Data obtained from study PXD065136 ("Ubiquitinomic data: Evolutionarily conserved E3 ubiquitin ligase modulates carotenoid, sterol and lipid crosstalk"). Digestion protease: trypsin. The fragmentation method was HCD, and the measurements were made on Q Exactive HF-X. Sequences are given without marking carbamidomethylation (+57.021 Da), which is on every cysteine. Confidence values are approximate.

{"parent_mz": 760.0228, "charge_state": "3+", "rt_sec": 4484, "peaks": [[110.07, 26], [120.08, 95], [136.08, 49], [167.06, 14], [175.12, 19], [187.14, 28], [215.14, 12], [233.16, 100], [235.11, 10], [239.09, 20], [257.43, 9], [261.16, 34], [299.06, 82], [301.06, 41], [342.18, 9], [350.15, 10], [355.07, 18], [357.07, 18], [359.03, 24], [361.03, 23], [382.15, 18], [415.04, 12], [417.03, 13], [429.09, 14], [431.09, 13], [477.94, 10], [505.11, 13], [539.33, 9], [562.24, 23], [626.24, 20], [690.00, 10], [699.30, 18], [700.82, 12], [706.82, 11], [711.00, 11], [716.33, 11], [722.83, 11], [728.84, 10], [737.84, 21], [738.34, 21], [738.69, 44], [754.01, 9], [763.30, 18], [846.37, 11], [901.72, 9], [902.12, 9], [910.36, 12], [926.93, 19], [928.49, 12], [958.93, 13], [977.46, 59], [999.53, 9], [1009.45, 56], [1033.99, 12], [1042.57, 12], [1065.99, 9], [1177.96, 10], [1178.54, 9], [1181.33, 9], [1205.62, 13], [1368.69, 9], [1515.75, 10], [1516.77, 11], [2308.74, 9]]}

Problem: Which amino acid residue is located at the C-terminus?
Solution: The residue is arginine (R).

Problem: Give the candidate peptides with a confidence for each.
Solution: FLTGIRPQEYYFHCM[Oxidation]SGR
Estimated probability: 99%

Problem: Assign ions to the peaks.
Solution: 110.07 is Imm-H, 120.08 is Imm-F, 136.08 is Imm-Y, 175.12 is y1, 233.16 is a2, 261.16 is b2, 350.15 is y6-CH4SO++, 382.15 is y6++, 562.24 is y5-CH4SO, 626.24 is y5, 699.30 is y6-CH4SO, 711.00 is y17+++, 738.69 is precursor-CH4SO+++, 754.01 is precursor-H2O+++, 763.30 is y6, 846.37 is y7-CH4SO, 910.36 is y7, 926.93 is y15-CH4SO++, 958.93 is y15++, 977.46 is y16-CH4SO++, 1009.45 is y16++, 1033.99 is y17-CH4SO++, 1042.57 is b9, 1065.99 is y17++, 1205.62 is b10, 1368.69 is b11, 1515.75 is b12, 1516.77 is b12 iso1